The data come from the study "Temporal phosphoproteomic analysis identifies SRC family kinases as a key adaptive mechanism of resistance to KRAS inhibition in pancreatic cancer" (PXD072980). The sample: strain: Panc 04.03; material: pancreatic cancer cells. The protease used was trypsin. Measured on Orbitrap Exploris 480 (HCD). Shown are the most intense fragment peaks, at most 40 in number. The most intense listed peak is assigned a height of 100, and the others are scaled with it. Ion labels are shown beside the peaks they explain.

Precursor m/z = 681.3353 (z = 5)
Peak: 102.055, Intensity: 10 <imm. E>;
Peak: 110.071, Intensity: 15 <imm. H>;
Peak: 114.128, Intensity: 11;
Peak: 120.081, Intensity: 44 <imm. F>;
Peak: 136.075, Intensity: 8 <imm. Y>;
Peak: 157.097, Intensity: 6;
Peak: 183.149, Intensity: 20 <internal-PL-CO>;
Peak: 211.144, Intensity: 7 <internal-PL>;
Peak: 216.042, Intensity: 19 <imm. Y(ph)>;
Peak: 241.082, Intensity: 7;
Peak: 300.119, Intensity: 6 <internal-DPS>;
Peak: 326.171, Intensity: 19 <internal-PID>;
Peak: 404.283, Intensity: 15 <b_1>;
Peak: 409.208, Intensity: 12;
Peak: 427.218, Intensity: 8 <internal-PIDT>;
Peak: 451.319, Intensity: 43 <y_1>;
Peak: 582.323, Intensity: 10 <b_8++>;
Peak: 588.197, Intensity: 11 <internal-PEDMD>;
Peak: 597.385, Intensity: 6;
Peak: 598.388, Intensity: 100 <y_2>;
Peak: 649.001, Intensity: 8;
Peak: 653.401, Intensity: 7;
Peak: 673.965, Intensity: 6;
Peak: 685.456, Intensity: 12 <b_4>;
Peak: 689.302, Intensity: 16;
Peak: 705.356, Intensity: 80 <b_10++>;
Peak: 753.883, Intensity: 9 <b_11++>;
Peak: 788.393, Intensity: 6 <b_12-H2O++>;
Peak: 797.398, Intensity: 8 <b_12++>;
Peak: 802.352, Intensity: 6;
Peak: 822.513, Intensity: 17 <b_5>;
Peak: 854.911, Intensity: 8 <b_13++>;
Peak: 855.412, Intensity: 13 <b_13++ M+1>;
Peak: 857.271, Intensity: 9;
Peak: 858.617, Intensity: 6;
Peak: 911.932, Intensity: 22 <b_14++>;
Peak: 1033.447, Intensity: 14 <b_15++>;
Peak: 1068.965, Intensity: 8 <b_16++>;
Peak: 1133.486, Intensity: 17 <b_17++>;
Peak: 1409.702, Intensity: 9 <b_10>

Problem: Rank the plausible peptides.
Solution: [TMTpro]-VPLAHPEDMDPSDNY[Phospho]AEPIDTIFK[TMTpro] [high, 99%]